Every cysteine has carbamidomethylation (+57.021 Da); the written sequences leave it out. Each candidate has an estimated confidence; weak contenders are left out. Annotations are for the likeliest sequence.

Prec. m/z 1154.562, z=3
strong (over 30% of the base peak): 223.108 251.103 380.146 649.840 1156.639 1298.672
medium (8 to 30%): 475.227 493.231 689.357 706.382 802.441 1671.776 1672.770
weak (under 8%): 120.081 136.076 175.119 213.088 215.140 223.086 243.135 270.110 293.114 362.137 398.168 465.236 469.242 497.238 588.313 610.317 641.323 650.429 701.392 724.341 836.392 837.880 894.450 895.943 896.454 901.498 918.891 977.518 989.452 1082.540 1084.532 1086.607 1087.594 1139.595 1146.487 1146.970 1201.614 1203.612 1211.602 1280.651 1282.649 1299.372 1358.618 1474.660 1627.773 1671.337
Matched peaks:
ion	m/z
y1+ +R	175.119
y4+ +GNE	475.227
y5+ +I	588.313
y6+ +T	689.357
y7+ +I	802.441
y11+	1201.614
y12+ +P	1298.672
y12++	649.840
y13++ +L	706.382
y16++ +SYE	895.943
b15+	1671.776
b15++	836.392
y12-H2O+	1280.651
y12-NH3++	641.323
PD internal	213.088
IT internal	215.140
SY-CO internal	223.108
EL internal	243.135
SY internal	251.103
PDG internal	270.110
YE internal	293.114
SYE-H2O internal	362.137
SYE internal	380.146
PDGQ internal	398.168
SYEL internal	493.231
PDGQV internal	497.238
PDGQVI internal	610.317
imm Y	136.076
b15+ 13C	1672.770
What it could be: {"(+42.01)-EQEMVRAAASSSPERSYELPDGQVITIGNER": "highly likely"}
Mods: acetylation on the N-terminus | Monoisotopic mass: 3460.6529 Da | Share of listed intensity explained: 80% | Protein: Beta-actin-like protein 2 (ACTBL2, Q562R1) | Protein's organism: Homo sapiens | Observed mass: 3460.664 Da | Order not shown by the fragments: E1-R15, S16-E18, D21-V24, G28-E30

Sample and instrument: The sample material stems from Homo sapiens. Sample details: method: Q Exactive, LC-MS/MS. Frag. method: HCD.